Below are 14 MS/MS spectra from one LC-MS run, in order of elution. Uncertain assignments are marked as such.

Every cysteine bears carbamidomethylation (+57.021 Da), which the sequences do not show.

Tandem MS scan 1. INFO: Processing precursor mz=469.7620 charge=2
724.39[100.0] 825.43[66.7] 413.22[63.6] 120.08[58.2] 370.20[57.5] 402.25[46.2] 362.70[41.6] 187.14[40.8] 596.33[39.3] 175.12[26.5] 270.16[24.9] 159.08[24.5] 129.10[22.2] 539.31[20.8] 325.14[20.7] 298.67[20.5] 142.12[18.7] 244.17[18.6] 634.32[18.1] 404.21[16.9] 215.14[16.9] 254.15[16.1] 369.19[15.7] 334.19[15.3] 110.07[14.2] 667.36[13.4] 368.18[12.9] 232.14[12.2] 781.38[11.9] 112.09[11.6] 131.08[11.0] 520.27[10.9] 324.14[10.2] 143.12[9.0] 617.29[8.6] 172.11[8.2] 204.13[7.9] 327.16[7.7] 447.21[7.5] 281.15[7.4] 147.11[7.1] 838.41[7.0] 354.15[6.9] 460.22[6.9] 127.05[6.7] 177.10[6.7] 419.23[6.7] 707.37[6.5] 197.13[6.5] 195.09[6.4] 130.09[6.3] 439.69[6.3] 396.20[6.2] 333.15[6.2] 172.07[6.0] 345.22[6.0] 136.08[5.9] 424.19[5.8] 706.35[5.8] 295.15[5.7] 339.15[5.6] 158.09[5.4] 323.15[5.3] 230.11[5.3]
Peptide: ITGAGHGIGR (99%)
Mods: none | Monoisotopic mass: 937.5094 Da | Matched intensity: 62% | Cleavages seen: 9 of 9 | Neutral mass: 937.509 Da | Residues whose order the peaks leave open: none
Identified fragments:
ion	m/z
imm. H	110.07
imm. R-NH3	112.09
int TG-CO	131.08
y1-NH3+	158.09
int TG	159.08
y1+	175.12
a2+	187.14
int GH	195.09
b2-H2O+	197.13
b2+	215.14
int TGA	230.11
y2+	232.14
a3+	244.17
b3-H2O+	254.15
y5++	270.16
y6++	298.67
int GAGH	323.15
y7++	334.19
y3+	345.22
y8++	362.70
y4+	402.25
y9-H2O++	404.21
y9++	413.22
y5+	539.31
y6+	596.33
y7+	667.36
y8+	724.39
y9+	825.43

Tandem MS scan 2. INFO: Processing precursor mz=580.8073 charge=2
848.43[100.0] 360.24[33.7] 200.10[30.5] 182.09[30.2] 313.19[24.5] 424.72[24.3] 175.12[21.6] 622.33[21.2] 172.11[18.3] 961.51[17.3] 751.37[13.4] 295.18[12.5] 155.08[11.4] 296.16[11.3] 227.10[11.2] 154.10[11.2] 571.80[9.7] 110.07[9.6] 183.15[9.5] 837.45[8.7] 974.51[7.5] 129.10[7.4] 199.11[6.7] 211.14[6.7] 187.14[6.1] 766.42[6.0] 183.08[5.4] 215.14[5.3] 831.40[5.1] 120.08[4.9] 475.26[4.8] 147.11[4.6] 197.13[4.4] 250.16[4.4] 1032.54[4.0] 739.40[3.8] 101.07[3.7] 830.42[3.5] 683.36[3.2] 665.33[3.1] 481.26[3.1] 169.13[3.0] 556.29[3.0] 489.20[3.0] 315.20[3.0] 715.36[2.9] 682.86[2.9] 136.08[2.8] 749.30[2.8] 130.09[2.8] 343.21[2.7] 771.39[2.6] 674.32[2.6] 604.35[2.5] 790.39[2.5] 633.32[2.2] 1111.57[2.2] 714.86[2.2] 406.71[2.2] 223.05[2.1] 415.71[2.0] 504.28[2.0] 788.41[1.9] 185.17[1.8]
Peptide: QALPEFDGKR (99%)
Mods: none | Monoisotopic mass: 1159.5986 Da | Matched intensity: 76% | Cleavages seen: 8 of 9 | Neutral mass: 1159.600 Da | Residues whose order the peaks leave open: G8-K9
Identified fragments:
ion	m/z
a1+	101.07
imm. F	120.08
a2+	172.11
y1+	175.12
b2-H2O+	182.09
b2-NH3+	183.08
int LP-CO	183.15
int PE-CO	199.11
b2+	200.10
int LP	211.14
int PE	227.10
b3-H2O+	295.18
b3-NH3+	296.16
b3+	313.19
y3-NH3+	343.21
y3+	360.24
y7-H2O++	415.71
y7++	424.72
y4+	475.26
y8++	481.26
int PEFD	489.20
precursor-H2O++	571.80
y5+	622.33
int PEFDGK	674.32
y6+	751.37
y7-H2O+	830.42
y7-NH3+	831.40
y7+	848.43
y8+	961.51
y9+	1032.54

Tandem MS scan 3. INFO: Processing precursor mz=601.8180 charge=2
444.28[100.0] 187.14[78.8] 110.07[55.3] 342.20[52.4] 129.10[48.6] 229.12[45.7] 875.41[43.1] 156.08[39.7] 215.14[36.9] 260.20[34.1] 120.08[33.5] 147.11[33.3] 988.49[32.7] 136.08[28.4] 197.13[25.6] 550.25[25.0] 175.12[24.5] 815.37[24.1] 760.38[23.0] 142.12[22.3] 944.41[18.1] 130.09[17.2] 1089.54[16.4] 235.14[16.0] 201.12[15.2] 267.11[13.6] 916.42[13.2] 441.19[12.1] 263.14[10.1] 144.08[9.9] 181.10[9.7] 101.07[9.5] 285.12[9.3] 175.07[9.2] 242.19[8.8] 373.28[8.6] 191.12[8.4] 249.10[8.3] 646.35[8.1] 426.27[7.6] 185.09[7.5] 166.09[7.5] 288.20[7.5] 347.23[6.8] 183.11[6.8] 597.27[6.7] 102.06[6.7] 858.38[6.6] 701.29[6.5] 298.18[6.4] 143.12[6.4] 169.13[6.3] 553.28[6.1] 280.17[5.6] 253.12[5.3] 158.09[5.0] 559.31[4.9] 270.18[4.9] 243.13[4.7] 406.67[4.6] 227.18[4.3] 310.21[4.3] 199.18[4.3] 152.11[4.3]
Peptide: ITLDNSDPSLK (99%)
Mods: none | Monoisotopic mass: 1201.6190 Da | Matched intensity: 52% | Cleavages seen: 9 of 10 | Species: Homo sapiens | Neutral mass: 1201.621 Da | Residues whose order the peaks leave open: N5-S6
Identified fragments:
ion	m/z
y1-H2O+	129.10
y1-NH3+	130.09
y1+	147.11
int SL-H2O	183.11
int PS	185.09
a2+	187.14
b2-H2O+	197.13
int SL	201.12
b2+	215.14
int LD	229.12
y2-H2O+	242.19
y2+	260.20
int PSL-H2O	280.17
int PSL	298.18
b3-H2O+	310.21
y3+	347.23
y4-H2O+	426.27
y4+	444.28
y5+	559.31
y7+	760.38
y8-NH3+	858.38
y8+	875.41
y9+	988.49
y10+	1089.54

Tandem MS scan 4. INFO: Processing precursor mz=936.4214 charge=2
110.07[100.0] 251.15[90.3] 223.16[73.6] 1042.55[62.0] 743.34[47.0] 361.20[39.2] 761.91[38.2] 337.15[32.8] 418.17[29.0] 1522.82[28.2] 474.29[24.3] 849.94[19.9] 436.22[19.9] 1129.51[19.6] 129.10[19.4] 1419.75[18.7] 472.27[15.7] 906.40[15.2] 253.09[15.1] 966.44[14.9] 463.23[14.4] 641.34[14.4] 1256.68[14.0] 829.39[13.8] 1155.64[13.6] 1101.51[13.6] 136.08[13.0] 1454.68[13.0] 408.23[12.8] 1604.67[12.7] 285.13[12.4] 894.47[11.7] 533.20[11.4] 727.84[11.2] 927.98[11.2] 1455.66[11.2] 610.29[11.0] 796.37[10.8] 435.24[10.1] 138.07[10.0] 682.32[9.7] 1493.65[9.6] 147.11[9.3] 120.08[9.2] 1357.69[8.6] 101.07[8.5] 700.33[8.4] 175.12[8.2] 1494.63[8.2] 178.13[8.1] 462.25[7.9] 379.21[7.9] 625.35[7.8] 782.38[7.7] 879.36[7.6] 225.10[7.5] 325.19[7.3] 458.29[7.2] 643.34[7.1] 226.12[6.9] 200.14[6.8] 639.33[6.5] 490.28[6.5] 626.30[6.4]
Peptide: HLQTYGEHYPLDHFD (99%)
Mods: none | Monoisotopic mass: 1870.8275 Da | Matched intensity: 57% | Cleavages seen: 9 of 14 | Species: Homo sapiens | Neutral mass: 1870.828 Da | Residues whose order the peaks leave open: H1-L2, T4-G6, P10-L11, F14-D15
Identified fragments:
ion	m/z
imm. Q	101.07
imm. H	110.07
imm. F	120.08
imm. Y	136.08
a2+	223.16
int DH-CO	225.10
b2+	251.15
int DH	253.09
int HF	285.13
b3-H2O+	361.20
b3+	379.21
y3+	418.17
b4-H2O+	462.25
b4-NH3+	463.23
y4+	533.20
int PLDHF	610.29
b5-NH3+	626.30
b6-H2O+	682.32
b6+	700.33
b12++	727.84
y6+	743.34
b13++	796.37
b7+	829.39
y7+	906.40
b8+	966.44
a9+	1101.51
b9+	1129.51
b12+	1454.68
y12+	1493.65
y13-NH3+	1604.67

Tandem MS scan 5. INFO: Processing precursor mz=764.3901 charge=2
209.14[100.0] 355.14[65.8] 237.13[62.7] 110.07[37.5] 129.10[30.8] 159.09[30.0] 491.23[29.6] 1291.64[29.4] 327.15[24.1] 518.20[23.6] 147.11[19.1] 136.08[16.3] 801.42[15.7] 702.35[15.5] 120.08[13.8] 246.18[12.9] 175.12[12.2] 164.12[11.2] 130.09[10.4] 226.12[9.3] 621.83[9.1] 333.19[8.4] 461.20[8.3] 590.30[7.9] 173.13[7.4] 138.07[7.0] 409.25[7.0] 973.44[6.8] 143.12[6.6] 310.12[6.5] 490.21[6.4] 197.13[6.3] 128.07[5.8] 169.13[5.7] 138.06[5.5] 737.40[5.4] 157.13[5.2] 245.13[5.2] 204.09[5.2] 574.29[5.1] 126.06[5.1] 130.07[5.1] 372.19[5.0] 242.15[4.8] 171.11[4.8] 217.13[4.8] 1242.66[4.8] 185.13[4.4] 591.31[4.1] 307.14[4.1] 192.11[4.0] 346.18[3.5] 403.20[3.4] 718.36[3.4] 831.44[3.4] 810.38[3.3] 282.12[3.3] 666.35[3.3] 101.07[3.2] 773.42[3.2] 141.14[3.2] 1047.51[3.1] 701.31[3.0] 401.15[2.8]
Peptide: HVPFTDLQVPSCK (90%)
Mods: only the fixed ones | Monoisotopic mass: 1526.7551 Da | Matched intensity: 52% | Cleavages seen: 8 of 12 | Species: Homo sapiens | Neutral mass: 1526.766 Da | Residues whose order the peaks leave open: H1-V2, P3-F4, T5-D6, P10-S11
Identified fragments:
ion	m/z
imm. Q	101.07
imm. H	110.07
imm. F	120.08
y1-H2O+	129.10
y1-NH3+	130.09
y1+	147.11
int VP-CO	169.13
int VP	197.13
a2+	209.14
int PF-CO	217.13
b2+	237.13
int LQ	242.15
int PF	245.13
y2+	307.14
int PFT	346.18
int PFTD	461.20
y4+	491.23
y5+	590.30
int PFTDLQ	702.35
y6+	718.36
y7+	831.44
y9+	1047.51
y11+	1291.64

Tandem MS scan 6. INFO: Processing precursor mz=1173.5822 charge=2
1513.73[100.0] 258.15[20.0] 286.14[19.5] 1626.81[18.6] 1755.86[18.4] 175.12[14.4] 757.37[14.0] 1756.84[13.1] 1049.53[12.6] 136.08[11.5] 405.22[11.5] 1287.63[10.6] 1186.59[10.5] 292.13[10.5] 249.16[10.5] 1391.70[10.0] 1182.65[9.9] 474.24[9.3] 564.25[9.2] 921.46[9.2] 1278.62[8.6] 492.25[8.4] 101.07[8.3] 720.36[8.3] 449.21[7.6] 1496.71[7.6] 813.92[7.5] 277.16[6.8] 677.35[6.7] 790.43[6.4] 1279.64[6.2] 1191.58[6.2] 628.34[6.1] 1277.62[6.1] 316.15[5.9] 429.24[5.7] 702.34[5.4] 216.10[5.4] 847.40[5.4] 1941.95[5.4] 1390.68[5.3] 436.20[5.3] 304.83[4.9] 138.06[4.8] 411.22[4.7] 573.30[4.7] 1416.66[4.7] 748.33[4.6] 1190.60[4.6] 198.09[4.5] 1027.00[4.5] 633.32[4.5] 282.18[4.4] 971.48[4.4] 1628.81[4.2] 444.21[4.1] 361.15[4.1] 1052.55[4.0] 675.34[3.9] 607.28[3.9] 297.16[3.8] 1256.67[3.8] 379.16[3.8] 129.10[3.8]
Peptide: IYQSVELPETHQMLLQTCR (99%)
Mods: only the fixed ones | Monoisotopic mass: 2345.1508 Da | Matched intensity: 70% | Cleavages seen: 16 of 18 | Species: Homo sapiens | Neutral mass: 2345.150 Da | Residues whose order the peaks leave open: I1-Y2, T17-C18
Identified fragments:
ion	m/z
imm. Q	101.07
imm. Y	136.08
y1+	175.12
int QS-H2O	198.09
int QS	216.10
a2+	249.16
b2+	277.16
int YQ	292.13
int SVE	316.15
int YQS-H2O	361.15
int YQS	379.16
b3+	405.22
int SVEL	429.24
y3+	436.20
int QSVE	444.21
b4-H2O+	474.24
b4+	492.25
y4+	564.25
b5-H2O+	573.30
y5+	677.35
b6-H2O+	702.34
b6+	720.36
y12++	757.37
y6+	790.43
y13++	813.92
y7+	921.46
y16++	971.48
y17-NH3++	1027.00
y8+	1049.53
y9+	1186.59
b11-H2O+	1279.64
y10+	1287.63
y11+	1416.66
y12-NH3+	1496.71
y12+	1513.73
y13+	1626.81
y14+	1755.86
y16+	1941.95

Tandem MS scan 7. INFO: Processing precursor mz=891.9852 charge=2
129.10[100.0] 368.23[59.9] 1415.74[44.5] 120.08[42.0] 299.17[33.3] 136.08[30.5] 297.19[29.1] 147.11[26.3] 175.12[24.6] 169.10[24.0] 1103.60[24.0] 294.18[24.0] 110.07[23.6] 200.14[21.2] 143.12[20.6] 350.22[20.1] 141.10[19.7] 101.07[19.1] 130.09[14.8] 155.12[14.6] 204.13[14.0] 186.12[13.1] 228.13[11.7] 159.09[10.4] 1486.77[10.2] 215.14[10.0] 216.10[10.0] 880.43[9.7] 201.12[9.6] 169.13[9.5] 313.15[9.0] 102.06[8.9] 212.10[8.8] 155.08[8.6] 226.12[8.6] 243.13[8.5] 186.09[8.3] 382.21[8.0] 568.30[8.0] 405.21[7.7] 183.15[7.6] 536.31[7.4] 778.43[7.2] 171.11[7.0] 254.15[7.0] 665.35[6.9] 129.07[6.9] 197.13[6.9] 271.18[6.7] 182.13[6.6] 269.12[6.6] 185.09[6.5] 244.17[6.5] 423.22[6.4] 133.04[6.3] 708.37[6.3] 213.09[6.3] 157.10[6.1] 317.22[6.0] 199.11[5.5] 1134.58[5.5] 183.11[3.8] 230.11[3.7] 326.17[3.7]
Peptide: PAKAPNTPDILEIEFK (99%)
Mods: none | Monoisotopic mass: 1781.9564 Da | Matched intensity: 54% | Cleavages seen: 10 of 15 | Species: Homo sapiens | Neutral mass: 1781.956 Da | Residues whose order the peaks leave open: P1-A2, P5-T7, P8-I10
Identified fragments:
ion	m/z
imm. E	102.06
imm. F	120.08
y1-H2O+	129.10
y1-NH3+	130.09
a2+	141.10
y1+	147.11
b2+	169.10
int AKA	271.18
y2+	294.18
b3+	297.19
int PNT	313.15
int PDI	326.17
b4-H2O+	350.22
b4+	368.23
y3-H2O+	405.21
y3+	423.22
y4+	536.31
int PDILE	568.30
y5+	665.35
y12++	708.37
y6+	778.43
y9+	1103.60
y12+	1415.74
y13+	1486.77

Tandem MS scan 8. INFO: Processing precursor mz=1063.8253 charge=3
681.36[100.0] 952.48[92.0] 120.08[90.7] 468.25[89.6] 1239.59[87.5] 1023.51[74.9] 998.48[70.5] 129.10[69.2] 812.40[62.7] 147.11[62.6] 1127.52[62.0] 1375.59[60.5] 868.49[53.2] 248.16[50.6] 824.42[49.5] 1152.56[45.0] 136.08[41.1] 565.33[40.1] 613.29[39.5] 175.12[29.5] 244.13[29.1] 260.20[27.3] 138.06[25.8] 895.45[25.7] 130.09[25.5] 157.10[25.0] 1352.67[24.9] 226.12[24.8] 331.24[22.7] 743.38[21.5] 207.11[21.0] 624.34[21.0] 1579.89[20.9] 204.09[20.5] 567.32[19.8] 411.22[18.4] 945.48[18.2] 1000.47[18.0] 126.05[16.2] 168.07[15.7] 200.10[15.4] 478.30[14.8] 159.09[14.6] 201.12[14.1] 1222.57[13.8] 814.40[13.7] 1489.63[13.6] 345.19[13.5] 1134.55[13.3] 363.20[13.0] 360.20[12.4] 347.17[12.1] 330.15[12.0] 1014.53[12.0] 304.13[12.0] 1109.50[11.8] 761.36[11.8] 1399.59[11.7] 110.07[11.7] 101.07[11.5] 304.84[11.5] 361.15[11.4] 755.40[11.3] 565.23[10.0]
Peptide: [Carbamyl]-M[Oxidation]AKYYASEIAGQTTSKCIEWMGGVGYTK (90%)
Mods: carbamylation on the N-terminus and oxidation on M1 | Monoisotopic mass: 3188.4617 Da | Matched intensity: 37% | Cleavages seen: 10 of 27 | Species: Homo sapiens | Neutral mass: 3188.454 Da | Residues whose order the peaks leave open: M1-I18
Identified fragments:
ion	m/z
imm. Q	101.07
y1-H2O+	129.10
y1-NH3+	130.09
imm. Y	136.08
y1+	147.11
imm. W	159.09
y2+	248.16
int AKY	363.20
y3+	411.22
y4+	468.25
y5+	567.32
y6+	624.34
y7+	681.36
y8+	812.40
y9+	998.48
y10-H2O+	1109.50
y10+	1127.52

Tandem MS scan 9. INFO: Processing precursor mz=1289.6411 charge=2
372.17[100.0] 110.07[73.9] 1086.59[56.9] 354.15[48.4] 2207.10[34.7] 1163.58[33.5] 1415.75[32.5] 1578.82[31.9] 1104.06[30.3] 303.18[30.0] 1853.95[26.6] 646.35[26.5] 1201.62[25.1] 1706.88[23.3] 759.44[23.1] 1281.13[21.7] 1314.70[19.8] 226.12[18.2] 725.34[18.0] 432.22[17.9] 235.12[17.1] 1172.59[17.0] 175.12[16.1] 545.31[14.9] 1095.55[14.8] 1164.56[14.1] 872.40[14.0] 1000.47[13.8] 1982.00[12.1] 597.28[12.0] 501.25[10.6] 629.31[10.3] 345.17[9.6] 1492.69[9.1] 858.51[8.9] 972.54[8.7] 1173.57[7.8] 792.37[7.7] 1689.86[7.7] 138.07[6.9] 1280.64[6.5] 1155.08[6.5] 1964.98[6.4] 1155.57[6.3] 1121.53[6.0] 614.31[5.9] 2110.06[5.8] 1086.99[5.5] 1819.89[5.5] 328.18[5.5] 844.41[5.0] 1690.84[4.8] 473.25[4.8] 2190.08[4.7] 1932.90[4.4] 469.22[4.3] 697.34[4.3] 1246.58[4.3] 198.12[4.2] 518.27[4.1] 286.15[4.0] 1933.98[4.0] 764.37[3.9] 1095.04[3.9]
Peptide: SFHPQQFQYTLDNNVLTLEQR (99%)
Mods: none | Monoisotopic mass: 2577.2612 Da | Matched intensity: 88% | Cleavages seen: 19 of 20 | Species: Homo sapiens | Neutral mass: 2577.268 Da | Residues whose order the peaks leave open: S1-F2
Identified fragments:
ion	m/z
imm. H	110.07
y1+	175.12
int PQ-CO	198.12
int PQ	226.12
int HP	235.12
y2-NH3+	286.15
y2+	303.18
b3-H2O+	354.15
b3+	372.17
y3+	432.22
b4+	469.22
int PQQF	501.25
y4+	545.31
b5+	597.28
int PQQFQ	629.31
y5+	646.35
a6+	697.34
b6+	725.34
y6+	759.44
int PQQFQY	792.37
a7+	844.41
y7+	858.51
b7+	872.40
y8+	972.54
b8+	1000.47
y9+	1086.59
y18-NH3++	1095.55
y18++	1104.06
y19-H2O++	1163.58
y19++	1172.59
y10+	1201.62
precursor-H2O++	1280.64
precursor-NH3++	1281.13
y11+	1314.70
y12+	1415.75
b12+	1492.69
y13+	1578.82
y14+	1706.88
y15+	1853.95
y16-NH3+	1964.98
y16+	1982.00
y17+	2110.06
y18-NH3+	2190.08
y18+	2207.10

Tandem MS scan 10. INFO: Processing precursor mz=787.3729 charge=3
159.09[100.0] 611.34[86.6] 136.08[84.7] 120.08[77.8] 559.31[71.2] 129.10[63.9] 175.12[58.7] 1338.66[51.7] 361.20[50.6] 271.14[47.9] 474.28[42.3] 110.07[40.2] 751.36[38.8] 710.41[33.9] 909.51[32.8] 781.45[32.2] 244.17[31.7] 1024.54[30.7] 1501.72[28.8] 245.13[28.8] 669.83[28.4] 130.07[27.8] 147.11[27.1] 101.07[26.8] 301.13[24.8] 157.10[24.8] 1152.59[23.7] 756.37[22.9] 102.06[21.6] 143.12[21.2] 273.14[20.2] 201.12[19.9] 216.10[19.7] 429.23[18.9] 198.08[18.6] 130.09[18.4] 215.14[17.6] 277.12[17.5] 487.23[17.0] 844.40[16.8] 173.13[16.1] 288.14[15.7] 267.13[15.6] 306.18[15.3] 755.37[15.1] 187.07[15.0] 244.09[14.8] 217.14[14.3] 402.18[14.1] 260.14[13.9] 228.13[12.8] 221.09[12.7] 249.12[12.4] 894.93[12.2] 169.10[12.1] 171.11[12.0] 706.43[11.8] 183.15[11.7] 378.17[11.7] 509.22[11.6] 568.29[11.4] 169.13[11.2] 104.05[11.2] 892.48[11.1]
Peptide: VGNWNTWYGEQDQAVHLWR with an M+1 precursor (90%)
Mods: none | Monoisotopic mass: 2358.0930 Da | Matched intensity: 67% | Cleavages seen: 15 of 18 | Species: Homo sapiens | Neutral mass: 2359.097 Da (M+1 peak) | Residues whose order the peaks leave open: V1-G2, W4-N5, G9-E10
Identified fragments:
ion	m/z
imm. Q	101.07
imm. E	102.06
imm. H	110.07
a2+	129.10
imm. Y	136.08
int AV-CO	143.12
b2+	157.10
imm. W	159.09
int AV	171.11
y1+	175.12
int GE	187.07
int NT	216.10
int YG	221.09
int QD	244.09
int TW-CO	260.14
b3+	271.14
int NW-CO	273.14
int TW	288.14
int NW	301.13
y4++	306.18
y2+	361.20
int WNT	402.18
y3+	474.28
y9-NH3++	568.29
y4+	611.34
y11++	669.83
y5+	710.41
y12++	751.36
y6+	781.45
y13++	844.40
y7-NH3+	892.48
y14++	894.93
y7+	909.51
y8+	1024.54
y9+	1152.59
y11+	1338.66
y12+	1501.72

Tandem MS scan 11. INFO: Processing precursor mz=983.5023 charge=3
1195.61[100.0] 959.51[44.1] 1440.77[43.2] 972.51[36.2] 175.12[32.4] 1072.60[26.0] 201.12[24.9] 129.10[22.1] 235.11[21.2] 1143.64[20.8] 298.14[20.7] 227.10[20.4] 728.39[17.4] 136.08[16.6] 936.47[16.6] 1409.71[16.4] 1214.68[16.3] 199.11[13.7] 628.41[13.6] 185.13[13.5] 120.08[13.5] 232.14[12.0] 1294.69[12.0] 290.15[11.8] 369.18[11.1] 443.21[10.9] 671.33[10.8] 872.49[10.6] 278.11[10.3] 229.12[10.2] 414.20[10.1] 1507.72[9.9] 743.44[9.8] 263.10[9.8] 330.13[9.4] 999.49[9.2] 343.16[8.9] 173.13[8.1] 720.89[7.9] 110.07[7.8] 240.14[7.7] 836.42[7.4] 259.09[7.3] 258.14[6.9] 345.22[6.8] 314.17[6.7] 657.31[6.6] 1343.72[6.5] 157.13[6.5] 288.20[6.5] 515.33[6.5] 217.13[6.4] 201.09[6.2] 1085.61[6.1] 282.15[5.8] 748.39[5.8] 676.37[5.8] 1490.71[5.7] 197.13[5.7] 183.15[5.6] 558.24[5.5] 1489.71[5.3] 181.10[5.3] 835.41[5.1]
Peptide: KEVLDYSTPTTNGTPEAALSEDINLIR with an M+1 precursor (90%)
Mods: none | Monoisotopic mass: 2946.4822 Da | Matched intensity: 43% | Cleavages seen: 16 of 26 | Species: Homo sapiens | Neutral mass: 2947.485 Da (M+1 peak) | Residues whose order the peaks leave open: K1-E2, V3-Y6, P9-T14, N24-L25
Identified fragments:
ion	m/z
imm. Y	136.08
y1+	175.12
b2-H2O+	240.14
b2+	258.14
y2+	288.20
int PEA	298.14
int DIN	343.16
int PEAA	369.18
int PTTN	414.20
y4+	515.33
y5+	628.41
y13++	720.89
y6+	743.44
b6+	748.39
b7+	835.41
b7+ iso1	836.42
y7+	872.49
b8+	936.47
y8+	959.51
y9+	1072.60
y10+	1143.64
y11+	1214.68
y12+	1343.72
y13+	1440.77
b14-H2O+	1489.71
b14-NH3+	1490.71
b14+	1507.72

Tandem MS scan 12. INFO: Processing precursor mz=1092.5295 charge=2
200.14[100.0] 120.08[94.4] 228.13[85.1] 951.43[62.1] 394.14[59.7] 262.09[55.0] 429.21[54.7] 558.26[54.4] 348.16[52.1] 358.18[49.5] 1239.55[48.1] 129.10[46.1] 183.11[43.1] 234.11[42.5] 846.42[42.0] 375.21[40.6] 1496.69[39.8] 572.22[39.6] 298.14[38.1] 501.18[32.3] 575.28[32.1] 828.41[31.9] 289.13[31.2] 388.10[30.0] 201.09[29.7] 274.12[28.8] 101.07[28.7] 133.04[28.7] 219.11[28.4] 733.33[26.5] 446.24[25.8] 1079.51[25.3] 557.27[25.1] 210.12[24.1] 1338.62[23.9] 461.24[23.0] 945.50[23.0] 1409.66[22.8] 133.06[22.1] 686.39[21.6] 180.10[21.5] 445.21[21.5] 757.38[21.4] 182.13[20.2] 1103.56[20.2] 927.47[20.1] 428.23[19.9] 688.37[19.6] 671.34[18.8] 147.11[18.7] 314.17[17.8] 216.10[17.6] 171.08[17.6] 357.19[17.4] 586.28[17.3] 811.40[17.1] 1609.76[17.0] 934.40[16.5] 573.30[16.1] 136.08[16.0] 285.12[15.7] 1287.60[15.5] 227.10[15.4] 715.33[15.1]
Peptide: QVFAELSAVCKPEAFLCTN (99%)
Mods: only the fixed ones | Monoisotopic mass: 2183.0391 Da | Matched intensity: 77% | Cleavages seen: 13 of 18 | Species: Homo sapiens | Neutral mass: 2183.044 Da | Residues whose order the peaks leave open: Q1-V2, P12-L16
Identified fragments:
ion	m/z
a1+	101.07
imm. F	120.08
imm. C(cam)	133.04
y1+	133.06
a2+	200.14
int AE	201.09
b2-H2O+	210.12
y2-H2O+	216.10
int FA	219.11
int PE	227.10
b2+	228.13
y2+	234.11
int CT	262.09
int LC	274.12
int CK	289.13
int PEA	298.14
int AEL	314.17
int FAE	348.16
b3-H2O+	357.19
b3-NH3+	358.18
b3+	375.21
y3+	394.14
b4-H2O+	428.23
b4-NH3+	429.21
int PEAF	445.21
b4+	446.24
int FAEL	461.24
b5-H2O+	557.27
b5-NH3+	558.26
b5+	575.28
b6-NH3+	671.34
b6+	688.37
b7-H2O+	757.38
b8-H2O+	828.41
b8+	846.42
y8-NH3+	934.40
b9+	945.50
y8+	951.43
y9+	1079.51
y10+	1239.55
y11+	1338.62
y12+	1409.66
y13+	1496.69
y14+	1609.76

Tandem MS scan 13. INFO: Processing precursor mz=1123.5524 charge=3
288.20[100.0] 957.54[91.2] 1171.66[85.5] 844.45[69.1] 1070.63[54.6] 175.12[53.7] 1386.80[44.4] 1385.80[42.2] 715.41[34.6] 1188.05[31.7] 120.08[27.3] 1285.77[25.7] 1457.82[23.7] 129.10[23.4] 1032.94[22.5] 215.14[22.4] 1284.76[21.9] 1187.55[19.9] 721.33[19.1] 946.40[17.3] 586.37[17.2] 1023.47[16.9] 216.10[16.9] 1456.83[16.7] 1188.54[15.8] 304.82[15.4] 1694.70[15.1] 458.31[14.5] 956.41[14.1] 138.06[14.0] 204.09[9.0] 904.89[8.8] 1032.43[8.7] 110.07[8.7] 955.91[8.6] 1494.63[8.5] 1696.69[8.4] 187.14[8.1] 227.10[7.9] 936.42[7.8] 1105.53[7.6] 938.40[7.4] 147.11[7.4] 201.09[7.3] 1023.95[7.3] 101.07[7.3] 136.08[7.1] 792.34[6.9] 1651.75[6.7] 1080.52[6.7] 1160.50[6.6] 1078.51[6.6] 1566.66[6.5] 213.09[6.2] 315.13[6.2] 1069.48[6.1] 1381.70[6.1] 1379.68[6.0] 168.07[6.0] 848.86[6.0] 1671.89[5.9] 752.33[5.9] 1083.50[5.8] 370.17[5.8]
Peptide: CQPEGIHICDGTEAENTATLTLLEQ[Deamidated]QGLIR (85%)
Mods: deamidation on Q25 | Monoisotopic mass: 3367.6024 Da | Matched intensity: 62% | Cleavages seen: 12 of 29 | Species: Homo sapiens | Neutral mass: 3367.635 Da | Residues whose order the peaks leave open: C1-T17, G27-L28
Identified fragments:
ion	m/z
imm. Q	101.07
imm. H	110.07
y1+	175.12
int TL-CO	187.14
int EA	201.09
int TL	215.14
int NT	216.10
int PE	227.10
y2+	288.20
int AEN	315.13
y4+	458.31
y5+	586.37
y6+	715.41
y7+	844.45
y8+	957.54
y9+	1070.63
y10+	1171.66
y11+	1284.76
y11+ iso1	1285.77
y12+	1385.80
y12+ iso1	1386.80
y13+	1456.83

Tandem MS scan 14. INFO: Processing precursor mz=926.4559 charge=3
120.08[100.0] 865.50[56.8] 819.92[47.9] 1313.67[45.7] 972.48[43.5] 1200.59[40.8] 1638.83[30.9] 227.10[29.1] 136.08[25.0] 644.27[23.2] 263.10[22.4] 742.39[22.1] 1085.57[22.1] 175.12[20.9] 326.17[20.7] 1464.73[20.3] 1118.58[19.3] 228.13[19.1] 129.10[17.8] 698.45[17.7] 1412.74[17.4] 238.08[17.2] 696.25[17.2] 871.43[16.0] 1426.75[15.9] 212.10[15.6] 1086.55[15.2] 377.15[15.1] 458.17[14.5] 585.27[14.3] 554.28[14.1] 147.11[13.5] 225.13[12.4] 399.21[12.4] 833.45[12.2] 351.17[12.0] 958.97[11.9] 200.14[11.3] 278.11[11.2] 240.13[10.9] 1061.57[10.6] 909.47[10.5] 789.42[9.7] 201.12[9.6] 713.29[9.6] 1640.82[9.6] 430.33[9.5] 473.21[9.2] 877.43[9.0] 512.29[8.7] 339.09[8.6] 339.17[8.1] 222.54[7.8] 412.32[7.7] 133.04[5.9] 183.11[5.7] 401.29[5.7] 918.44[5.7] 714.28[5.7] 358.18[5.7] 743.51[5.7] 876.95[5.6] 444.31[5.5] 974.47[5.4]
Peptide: QVFDNGSIYNPEVLDITEETLHSR with an M+1 precursor (80%); alternatively QVFDNGSIYN[Deamidated]PEVLDITEETLHSR (10%)
Species: Homo sapiens | Neutral mass: 2776.346 Da (M+1 peak)
Identified fragments for the leading candidate:
ion	m/z
imm. F	120.08
imm. Y	136.08
y1+	175.12
int SI-H2O	183.11
a2+	200.14
int SI	201.12
int NP	212.10
int PE	227.10
b2+	228.13
int FD	263.10
int YN	278.11
int PEV	326.17
b3-NH3+	358.18
int FDN	377.15
y3+	399.21
b4-NH3+	473.21
y4+	512.29
int PEVLD	554.28
b6-NH3+	644.27
y6+	742.39
y14++	819.92
y7+	871.43
y15++	876.95
y8+	972.48
y9+	1085.57
y10+	1200.59
y11+	1313.67
y12+	1412.74
y14+	1638.83

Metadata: Origin (species): Homo sapiens. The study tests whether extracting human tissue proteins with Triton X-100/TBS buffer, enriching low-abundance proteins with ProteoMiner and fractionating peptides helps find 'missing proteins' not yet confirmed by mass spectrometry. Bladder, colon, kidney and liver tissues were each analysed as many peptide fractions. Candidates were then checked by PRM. Conditions of this sample: material: liver tissue; method: LC-MS/MS, Q Exactive HF. Fragmentation used: HCD.